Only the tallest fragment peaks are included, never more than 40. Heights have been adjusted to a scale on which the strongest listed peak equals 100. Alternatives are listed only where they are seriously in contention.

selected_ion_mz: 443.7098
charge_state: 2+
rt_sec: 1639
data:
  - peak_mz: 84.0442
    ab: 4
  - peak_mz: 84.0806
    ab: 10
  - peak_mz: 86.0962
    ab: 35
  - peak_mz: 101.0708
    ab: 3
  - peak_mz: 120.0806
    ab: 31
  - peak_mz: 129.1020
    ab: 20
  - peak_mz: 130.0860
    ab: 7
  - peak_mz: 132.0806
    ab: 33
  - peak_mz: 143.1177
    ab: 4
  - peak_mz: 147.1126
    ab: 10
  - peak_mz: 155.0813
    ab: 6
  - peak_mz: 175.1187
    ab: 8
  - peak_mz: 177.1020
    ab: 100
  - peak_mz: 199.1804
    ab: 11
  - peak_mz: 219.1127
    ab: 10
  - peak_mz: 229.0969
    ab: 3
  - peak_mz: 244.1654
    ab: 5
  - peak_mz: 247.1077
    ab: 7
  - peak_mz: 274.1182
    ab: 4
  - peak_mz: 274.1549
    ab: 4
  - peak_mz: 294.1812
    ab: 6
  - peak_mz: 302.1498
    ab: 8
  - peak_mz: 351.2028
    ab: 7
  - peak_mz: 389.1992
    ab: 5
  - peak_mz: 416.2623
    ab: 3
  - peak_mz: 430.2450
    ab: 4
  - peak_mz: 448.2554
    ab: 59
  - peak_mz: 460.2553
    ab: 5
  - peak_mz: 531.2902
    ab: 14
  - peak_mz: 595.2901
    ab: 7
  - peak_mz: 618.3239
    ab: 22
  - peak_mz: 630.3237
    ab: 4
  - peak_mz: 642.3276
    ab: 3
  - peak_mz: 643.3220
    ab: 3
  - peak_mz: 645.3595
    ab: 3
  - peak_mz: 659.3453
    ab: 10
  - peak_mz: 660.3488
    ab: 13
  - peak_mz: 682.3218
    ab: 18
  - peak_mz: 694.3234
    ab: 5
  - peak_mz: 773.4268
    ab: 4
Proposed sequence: (+57.02)-FSM(+15.99)PGFK (90%)
Monoisotopic mass: 885.4055 Da; Backbone bonds with an ion: 6 of 6; From protein: AHNAK nucleoprotein (Ahnak, E9Q616); Species: Mus musculus; Observed mass: 885.405 Da; Order not shown by the fragments: none
Interpreted peaks:
  147.11 y1
  294.18 y2
  351.20 y3
  448.26 y4
  595.29 y5
  682.32 y6
  129.10 y1-H2O
  130.09 y1-NH3
  430.25 y4-H2O
  531.29 y5-CH4SO
  618.32 y6-CH4SO
  274.12 b2-H2O
  177.10 a1
  155.08 int PG
  302.15 int PGF
  84.08 immonium K-NH3
  120.08 immonium F

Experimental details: Source organism: Mus musculus. Conditions of this sample: material: keratinocytes; genotype: Cre-inducible TurboID-MAP3K1 transgenic. Enzyme: trypsin. Fragmentation: HCD; instrument: Orbitrap Eclipse.